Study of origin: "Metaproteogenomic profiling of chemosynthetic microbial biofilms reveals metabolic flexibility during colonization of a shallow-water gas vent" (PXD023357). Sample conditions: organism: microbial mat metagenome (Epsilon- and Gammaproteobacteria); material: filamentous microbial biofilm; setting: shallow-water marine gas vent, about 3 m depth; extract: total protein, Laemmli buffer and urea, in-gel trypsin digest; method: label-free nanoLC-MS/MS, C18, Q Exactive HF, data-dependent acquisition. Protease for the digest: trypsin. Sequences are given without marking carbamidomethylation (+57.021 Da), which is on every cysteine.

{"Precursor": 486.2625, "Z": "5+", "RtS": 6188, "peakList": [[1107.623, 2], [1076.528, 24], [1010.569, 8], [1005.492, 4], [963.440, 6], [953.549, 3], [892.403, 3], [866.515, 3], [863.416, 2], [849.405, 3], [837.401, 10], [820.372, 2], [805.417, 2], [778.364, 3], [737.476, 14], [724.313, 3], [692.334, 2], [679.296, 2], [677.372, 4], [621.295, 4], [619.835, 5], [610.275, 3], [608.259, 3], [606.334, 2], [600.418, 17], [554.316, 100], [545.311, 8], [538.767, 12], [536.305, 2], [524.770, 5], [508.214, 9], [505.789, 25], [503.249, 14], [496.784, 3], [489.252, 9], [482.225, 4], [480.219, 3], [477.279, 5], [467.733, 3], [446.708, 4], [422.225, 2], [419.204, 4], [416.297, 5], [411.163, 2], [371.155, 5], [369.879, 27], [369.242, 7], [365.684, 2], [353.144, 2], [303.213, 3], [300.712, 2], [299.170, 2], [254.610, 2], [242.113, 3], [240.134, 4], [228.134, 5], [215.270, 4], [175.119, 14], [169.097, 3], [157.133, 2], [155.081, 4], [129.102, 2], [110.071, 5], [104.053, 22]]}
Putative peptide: INAVAHACPAALMPGSEHLALKR [confident]
Precursor mass error: +3.5 ppm
Matched intensity: 84%
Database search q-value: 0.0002
Observed mass: 2426.276 Da
Order taken from the database: I1-N2, V4-H6, L19-A20
Fragment matches: 104.05 (immonium M), 110.07 (immonium H), 155.08 (int PG), 169.10 (int PA), 175.12 (y1), 228.13 (b2), 240.13 (int PAA), 242.11 (int PGS), 299.17 (b3), 300.71 (y5²⁺), 303.21 (y2), 369.24 (y6²⁺), 369.88 (y10³⁺), 371.16 (int PGSE), 411.16 (int GSEH), 416.30 (y3), 419.20 (b8²⁺), 467.73 (b9²⁺), 477.28 (y8²⁺), 496.78 (y9-H2O²⁺), 503.25 (b10²⁺), 505.79 (y9²⁺), 508.21 (int PGSEH), 538.77 (b11²⁺), 545.31 (y10-H2O²⁺), 554.32 (y10²⁺), 600.42 (y5), 606.33 (b6), 619.84 (y11²⁺), 621.30 (int PGSEHL), 677.37 (b7), 737.48 (y6), 820.37 (b8-NH3), 837.40 (b8), 866.52 (y7), 953.55 (y8), 1005.49 (b10), 1010.57 (y9), 1076.53 (b11), 1107.62 (y10)